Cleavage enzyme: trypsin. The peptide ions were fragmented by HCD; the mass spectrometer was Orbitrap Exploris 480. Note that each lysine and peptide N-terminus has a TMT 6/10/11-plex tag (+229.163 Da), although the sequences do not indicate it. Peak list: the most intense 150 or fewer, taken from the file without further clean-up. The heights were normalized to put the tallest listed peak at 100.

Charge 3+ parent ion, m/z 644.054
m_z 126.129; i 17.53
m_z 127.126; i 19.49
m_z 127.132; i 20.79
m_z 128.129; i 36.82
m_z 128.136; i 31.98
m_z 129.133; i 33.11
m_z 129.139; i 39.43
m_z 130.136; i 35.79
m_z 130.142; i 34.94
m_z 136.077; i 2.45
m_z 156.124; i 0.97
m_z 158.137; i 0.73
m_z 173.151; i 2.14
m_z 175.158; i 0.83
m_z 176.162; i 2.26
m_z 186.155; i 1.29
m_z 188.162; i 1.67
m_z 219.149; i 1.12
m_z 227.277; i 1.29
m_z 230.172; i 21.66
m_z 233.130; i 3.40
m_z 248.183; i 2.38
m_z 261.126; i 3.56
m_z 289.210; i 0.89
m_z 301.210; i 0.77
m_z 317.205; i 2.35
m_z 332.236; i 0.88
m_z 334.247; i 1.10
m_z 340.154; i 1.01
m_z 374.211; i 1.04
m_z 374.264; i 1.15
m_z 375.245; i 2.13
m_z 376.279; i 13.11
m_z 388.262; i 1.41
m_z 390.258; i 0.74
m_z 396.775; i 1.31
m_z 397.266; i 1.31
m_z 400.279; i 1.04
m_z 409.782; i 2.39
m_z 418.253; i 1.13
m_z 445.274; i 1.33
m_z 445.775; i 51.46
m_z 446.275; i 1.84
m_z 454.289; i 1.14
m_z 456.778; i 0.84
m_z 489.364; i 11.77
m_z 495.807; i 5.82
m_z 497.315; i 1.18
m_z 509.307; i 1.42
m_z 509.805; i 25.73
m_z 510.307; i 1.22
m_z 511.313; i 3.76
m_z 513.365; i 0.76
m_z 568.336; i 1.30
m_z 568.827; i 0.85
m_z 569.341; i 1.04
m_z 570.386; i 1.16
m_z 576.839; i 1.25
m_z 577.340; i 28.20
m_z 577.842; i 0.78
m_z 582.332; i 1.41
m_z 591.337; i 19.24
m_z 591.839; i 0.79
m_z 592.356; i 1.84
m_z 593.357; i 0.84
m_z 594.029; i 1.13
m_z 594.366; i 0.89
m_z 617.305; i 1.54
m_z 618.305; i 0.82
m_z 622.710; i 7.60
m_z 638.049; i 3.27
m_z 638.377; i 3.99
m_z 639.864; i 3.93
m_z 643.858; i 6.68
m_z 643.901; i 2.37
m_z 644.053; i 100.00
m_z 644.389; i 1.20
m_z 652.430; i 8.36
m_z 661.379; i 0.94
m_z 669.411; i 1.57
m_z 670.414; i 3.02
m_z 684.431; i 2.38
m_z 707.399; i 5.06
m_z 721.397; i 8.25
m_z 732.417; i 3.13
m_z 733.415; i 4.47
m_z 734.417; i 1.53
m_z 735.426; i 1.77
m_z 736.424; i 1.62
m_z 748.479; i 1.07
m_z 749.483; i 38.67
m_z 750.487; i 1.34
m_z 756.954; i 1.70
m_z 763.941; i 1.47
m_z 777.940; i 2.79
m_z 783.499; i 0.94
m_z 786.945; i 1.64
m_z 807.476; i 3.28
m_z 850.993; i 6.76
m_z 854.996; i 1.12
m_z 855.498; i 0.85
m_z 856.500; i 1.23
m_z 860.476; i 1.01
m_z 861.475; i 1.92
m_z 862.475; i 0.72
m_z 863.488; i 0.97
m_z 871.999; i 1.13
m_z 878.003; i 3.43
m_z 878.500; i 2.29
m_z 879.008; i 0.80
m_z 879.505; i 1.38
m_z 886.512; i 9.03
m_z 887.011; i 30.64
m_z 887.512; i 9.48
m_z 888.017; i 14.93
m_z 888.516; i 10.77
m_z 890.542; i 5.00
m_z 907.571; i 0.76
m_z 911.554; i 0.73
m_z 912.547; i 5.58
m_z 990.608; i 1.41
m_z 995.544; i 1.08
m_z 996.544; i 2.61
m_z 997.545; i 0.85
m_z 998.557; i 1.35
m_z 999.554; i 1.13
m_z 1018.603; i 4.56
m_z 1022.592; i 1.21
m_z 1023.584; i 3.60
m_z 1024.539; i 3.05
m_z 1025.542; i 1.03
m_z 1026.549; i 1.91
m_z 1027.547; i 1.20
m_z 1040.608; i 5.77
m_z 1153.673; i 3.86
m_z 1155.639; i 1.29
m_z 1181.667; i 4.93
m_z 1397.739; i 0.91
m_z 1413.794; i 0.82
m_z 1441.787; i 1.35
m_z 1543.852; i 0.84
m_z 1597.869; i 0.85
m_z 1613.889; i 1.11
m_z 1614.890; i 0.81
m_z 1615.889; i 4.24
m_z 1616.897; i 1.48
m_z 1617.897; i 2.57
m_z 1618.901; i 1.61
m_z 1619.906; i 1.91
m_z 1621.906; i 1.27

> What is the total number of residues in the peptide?
10 residues long.

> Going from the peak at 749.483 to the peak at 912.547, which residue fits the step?
Difference 163.064, in line with tyrosine (Y) (residue mass 163.063).

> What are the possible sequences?
STKDQYPYLK
Chance of being right: 99%

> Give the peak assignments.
{"376.279": "y1", "489.364": "y2", "652.430": "y3", "749.483": "y4", "375.245": "y4(2+)", "912.547": "y5", "456.778": "y5(2+)", "1040.608": "y6", "1155.639": "y7", "756.954": "y8(2+)", "807.476": "y9(2+)", "317.205": "b1", "418.253": "b2", "388.262": "b3(2+)", "890.542": "b4", "445.775": "b4(2+)", "1018.603": "b5", "509.805": "b5(2+)", "1181.667": "b6", "591.337": "b6(2+)", "639.864": "b7(2+)", "1441.787": "b8", "721.397": "b8(2+)", "777.940": "b9(2+)", "1023.584": "y6-NH3", "582.332": "b6-H2O(2+)", "289.210": "a1", "390.258": "a2", "990.608": "a5", "1153.673": "a6", "1413.794": "a8", "638.049": "precursor-H2O(3+)", "644.053": "precursor(3+)", "233.130": "internal YP-CO", "261.126": "internal YP", "374.211": "internal PYL", "136.077": "imm Y", "230.172": "intact tag", "126.129": "reporter ion", "127.126": "reporter ion", "127.132": "reporter ion", "128.129": "reporter ion", "128.136": "reporter ion", "129.133": "reporter ion", "129.139": "reporter ion", "130.136": "reporter ion", "130.142": "reporter ion", "446.275": "b4(2+) 13C", "510.307": "b5(2+) 13C", "591.839": "b6(2+) 13C", "638.377": "precursor-H2O(3+) 13C", "644.389": "precursor(3+) 13C", "750.487": "y4 13C"}